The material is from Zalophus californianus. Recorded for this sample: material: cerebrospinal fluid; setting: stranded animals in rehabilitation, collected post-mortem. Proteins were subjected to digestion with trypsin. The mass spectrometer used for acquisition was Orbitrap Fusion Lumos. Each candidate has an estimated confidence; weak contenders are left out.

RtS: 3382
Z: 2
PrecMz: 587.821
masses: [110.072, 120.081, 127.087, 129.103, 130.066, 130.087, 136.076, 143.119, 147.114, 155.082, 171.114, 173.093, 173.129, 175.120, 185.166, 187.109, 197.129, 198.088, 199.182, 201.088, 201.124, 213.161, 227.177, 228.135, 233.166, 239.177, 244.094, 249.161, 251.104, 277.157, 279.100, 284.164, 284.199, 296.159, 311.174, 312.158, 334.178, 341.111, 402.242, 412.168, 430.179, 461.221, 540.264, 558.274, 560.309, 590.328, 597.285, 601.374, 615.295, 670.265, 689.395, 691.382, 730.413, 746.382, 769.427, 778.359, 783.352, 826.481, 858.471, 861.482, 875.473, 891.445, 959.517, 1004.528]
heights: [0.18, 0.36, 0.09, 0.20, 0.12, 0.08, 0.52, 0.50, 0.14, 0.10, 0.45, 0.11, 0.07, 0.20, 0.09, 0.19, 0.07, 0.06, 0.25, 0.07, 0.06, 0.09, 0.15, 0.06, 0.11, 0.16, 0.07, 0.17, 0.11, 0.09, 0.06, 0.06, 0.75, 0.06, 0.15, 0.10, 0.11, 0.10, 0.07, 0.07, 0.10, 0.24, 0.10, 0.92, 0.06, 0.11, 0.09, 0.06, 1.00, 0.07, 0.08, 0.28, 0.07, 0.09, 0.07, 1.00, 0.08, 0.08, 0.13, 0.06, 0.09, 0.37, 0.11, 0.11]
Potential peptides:
- GILLYGPPGCGK 99%
Mods: none
Chemical formula: C54H87N13O14S
Matched intensity: 63%
Bonds covered: 7 of 11
Order taken from the database: G1-I2, P8-G11
Peaks accounted for:
* 147.114 = y1
* 461.221 = y5
* 558.274 = y6
* 615.295 = y7
* 778.359 = y8
* 891.445 = y9
* 1004.528 = y10
* 171.114 = b2
* 284.199 = b3
* 129.103 = y1-H2O
* 130.087 = y1-NH3
* 187.109 = y2-NH3
* 143.119 = a2
* 127.087 = GP-CO internal
* 155.082 = GP internal
* 199.182 = IL-CO internal
* 227.177 = IL internal
* 249.161 = LY-CO internal
* 277.157 = LY internal
* 334.178 = LYG internal
* 412.168 = PPGCG internal
* 136.076 = imm Y